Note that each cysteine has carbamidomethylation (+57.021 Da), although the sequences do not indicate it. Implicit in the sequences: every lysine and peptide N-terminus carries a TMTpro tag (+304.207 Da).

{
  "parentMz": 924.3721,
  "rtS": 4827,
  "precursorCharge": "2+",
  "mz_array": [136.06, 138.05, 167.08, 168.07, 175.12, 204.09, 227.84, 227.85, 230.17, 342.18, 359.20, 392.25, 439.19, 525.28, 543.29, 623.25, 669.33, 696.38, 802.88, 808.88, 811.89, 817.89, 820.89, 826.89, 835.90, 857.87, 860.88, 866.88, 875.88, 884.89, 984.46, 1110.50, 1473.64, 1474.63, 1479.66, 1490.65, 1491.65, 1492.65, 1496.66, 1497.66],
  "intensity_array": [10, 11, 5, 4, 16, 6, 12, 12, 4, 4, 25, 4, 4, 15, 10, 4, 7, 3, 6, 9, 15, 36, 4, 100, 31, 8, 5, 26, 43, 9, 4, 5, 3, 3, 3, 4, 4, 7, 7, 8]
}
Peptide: SS[+79.9663]SSSSSSGSPS[+79.9663]PSR (outside chance) / SSS[+79.9663]SSSSSGSPS[+79.9663]PSR (outside chance) / SS[+79.9663]SSSSSSGS[+79.9663]PSPSR (outside chance) / SSS[+79.9663]SSSSSGS[+79.9663]PSPSR (outside chance)
Peak assignments for the first candidate:
mz,ion
175.12,y1
342.18,y3-NH3
359.20,y3
392.25,b1
525.28,y5-H3PO4
623.25,y5
669.33,y7-H3PO4

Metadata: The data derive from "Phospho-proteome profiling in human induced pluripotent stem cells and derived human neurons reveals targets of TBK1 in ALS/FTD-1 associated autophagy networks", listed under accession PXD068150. The sample was taken from Homo sapiens. Experimental condition: method: TMTpro 18-plex, Orbitrap HCD MS2. Peptides were produced with trypsin as the protease. Fragmented by HCD.